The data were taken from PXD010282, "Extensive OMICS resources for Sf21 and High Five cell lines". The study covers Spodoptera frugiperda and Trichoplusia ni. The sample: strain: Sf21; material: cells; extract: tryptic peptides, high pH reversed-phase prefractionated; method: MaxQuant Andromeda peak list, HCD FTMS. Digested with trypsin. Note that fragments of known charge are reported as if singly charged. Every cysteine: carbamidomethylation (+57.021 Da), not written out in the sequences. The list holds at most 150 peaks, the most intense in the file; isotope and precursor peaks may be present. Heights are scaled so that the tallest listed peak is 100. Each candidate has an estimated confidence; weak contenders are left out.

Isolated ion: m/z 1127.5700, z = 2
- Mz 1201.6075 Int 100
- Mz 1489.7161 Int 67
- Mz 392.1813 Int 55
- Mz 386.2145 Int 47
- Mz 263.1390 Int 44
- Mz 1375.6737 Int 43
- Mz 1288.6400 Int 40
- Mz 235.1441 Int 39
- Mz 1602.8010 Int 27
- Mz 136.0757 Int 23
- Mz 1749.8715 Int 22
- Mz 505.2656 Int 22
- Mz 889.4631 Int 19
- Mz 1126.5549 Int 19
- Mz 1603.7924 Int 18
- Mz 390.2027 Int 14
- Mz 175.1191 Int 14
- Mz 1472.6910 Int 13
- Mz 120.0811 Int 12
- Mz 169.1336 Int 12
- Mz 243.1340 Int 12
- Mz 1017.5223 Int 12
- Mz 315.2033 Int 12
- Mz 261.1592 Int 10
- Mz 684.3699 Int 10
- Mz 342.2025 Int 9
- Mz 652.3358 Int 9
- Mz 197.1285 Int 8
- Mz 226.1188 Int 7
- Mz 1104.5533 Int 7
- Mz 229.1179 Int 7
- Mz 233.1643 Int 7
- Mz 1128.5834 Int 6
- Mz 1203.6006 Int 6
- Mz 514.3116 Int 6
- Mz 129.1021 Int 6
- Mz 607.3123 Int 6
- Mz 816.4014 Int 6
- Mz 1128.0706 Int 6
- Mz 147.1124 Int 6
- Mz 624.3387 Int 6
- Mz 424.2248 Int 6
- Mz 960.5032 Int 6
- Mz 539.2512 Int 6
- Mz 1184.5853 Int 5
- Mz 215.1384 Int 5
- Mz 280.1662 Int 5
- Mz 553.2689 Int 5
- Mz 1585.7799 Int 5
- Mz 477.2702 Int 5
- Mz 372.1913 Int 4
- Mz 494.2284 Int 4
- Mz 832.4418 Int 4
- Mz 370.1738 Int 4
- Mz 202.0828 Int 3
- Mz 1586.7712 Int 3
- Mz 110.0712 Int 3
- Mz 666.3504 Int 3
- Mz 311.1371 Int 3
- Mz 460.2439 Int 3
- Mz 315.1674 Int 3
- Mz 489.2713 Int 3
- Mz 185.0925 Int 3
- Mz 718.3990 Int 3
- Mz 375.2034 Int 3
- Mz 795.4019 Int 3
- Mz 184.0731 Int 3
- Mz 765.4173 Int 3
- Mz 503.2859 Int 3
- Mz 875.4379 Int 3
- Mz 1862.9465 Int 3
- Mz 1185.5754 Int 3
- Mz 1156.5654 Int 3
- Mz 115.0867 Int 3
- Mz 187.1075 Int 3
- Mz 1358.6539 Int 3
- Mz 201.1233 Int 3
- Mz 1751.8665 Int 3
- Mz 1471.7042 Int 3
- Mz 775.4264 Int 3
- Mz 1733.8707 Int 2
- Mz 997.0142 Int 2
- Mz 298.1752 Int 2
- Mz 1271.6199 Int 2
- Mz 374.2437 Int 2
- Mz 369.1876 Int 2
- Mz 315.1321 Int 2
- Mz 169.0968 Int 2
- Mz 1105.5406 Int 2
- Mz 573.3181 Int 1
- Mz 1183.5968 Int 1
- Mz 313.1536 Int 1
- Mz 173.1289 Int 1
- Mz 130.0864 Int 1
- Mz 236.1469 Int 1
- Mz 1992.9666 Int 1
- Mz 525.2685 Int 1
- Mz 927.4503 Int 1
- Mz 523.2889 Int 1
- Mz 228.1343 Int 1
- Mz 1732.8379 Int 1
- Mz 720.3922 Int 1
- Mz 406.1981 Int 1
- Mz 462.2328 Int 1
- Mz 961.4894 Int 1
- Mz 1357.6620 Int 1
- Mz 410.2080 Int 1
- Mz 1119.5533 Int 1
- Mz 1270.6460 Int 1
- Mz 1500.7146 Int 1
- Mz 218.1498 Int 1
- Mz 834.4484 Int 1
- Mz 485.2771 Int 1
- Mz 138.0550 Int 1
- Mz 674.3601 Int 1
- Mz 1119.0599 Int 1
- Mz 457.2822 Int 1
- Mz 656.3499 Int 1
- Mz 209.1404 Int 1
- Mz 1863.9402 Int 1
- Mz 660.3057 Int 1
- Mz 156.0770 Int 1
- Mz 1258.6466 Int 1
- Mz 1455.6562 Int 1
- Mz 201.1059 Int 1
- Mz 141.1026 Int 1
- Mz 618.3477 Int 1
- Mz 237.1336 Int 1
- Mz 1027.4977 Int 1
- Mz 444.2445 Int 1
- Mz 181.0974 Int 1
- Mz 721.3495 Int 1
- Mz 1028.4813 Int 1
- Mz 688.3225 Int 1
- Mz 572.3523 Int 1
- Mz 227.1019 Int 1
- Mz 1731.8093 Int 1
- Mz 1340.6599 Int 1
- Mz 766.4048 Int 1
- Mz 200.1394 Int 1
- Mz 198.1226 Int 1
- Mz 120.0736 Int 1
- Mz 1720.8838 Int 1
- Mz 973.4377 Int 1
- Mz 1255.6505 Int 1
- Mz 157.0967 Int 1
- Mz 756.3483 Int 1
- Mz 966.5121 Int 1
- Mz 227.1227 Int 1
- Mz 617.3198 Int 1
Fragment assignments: 120.0811 -> immonium F, 136.0757 -> immonium Y, 157.0967 -> int(SP-CO), 175.1191 -> y1, 184.0731 -> int(NS-H2O), 185.0925 -> int(SP), 200.1394 -> int(LN-CO), 201.1233 -> int(VE-CO), 202.0828 -> int(NS), 215.1384 -> int(EL-CO), 228.1343 -> int(LN), 229.1179 -> int(VE), 233.1643 -> int(LF-CO), 235.1441 -> a2, 236.1469 -> a2+i, 243.1340 -> int(EL), 261.1592 -> int(LF), 263.1390 -> b2, 313.1536 -> int(PSGA), 315.1674 -> int(LNS), 342.2025 -> int(VEL), 369.1876 -> y3-NH3, 370.1738 -> int(PSGAG), 372.1913 -> int(ELF-H2O), 374.2437 -> int(LFL), 375.2034 -> int(FLN), 386.2145 -> y3, 390.2027 -> int(ELF), 392.1813 -> b3, 462.2328 -> int(FLNS), 477.2702 -> a4, 489.2713 -> int(VELF), 503.2859 -> int(ELFL), 505.2656 -> b4, 514.3116 -> y4, 624.3387 -> a5, 652.3358 -> b5, 718.3990 -> y6, 765.4173 -> b6, 775.4264 -> y7, 832.4418 -> y8, 875.4379 -> y18²⁺, 889.4631 -> y9, 960.5032 -> y10, 1017.5223 -> y11, 1104.5533 -> y12, 1119.0599 -> precursor-NH3²⁺, 1119.5533 -> precursor-NH3²⁺+i, 1183.5968 -> y13-H2O, 1184.5853 -> y13-NH3, 1201.6075 -> y13, 1271.6199 -> y14-NH3, 1288.6400 -> y14, 1357.6620 -> y15-H2O, 1358.6539 -> y15-NH3, 1375.6737 -> y15, 1471.7042 -> y16-H2O, 1472.6910 -> y16-NH3, 1489.7161 -> y16, 1585.7799 -> y17-NH3, 1586.7712 -> y17-NH3+i, 1602.8010 -> y17, 1603.7924 -> y17+i, 1732.8379 -> y18-NH3, 1749.8715 -> y18, 1862.9465 -> y19, 1863.9402 -> y19+i
Candidates:
1. YVELFLNSSPSGAGGGGFKPNR	99%
Precursor error: +3.4 ppm; Intensity explained: 78%; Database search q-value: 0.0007; Observed mass: 2253.125 Da